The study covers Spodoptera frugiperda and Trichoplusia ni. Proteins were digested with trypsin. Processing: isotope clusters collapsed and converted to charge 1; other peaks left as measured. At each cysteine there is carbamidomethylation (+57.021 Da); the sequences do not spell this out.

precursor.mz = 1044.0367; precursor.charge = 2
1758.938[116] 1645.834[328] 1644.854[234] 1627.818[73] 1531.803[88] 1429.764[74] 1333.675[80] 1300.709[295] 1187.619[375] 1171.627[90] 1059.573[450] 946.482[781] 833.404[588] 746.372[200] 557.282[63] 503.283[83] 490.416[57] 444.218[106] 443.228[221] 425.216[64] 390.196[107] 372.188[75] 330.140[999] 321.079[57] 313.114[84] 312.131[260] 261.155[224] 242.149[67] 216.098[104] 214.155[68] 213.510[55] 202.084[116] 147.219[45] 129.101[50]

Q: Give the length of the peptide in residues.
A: Residues: 18.

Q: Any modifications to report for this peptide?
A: No, none to report.

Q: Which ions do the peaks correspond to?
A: 129.101 -> y1-H2O; 202.084 -> b2; 214.155 -> internal QI-CO; 216.098 -> internal SQ; 242.149 -> internal QI; 261.155 -> y2; 312.131 -> b3-H2O; 313.114 -> b3-NH3; 330.140 -> b3; 372.188 -> y3-H2O; 390.196 -> y3; 425.216 -> b4-H2O; 443.228 -> b4; 503.283 -> y4; 746.372 -> y6; 833.404 -> y7; 946.482 -> y8; 1059.573 -> y9; 1187.619 -> y10; 1300.709 -> y11; 1429.764 -> y12; 1627.818 -> y14-NH3; 1644.854 -> y14

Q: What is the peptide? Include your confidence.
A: NSQINTELQILSNELENK, confident

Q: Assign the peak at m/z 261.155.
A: The peak at m/z 261.155 is assigned to y2, which represents the last 2 residues (NK), charge 1+.

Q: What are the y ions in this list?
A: y2, y3, y4, y6, y7, y8, y9, y10, y11, y12 and y14.

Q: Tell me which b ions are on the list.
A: b2, b3 and b4.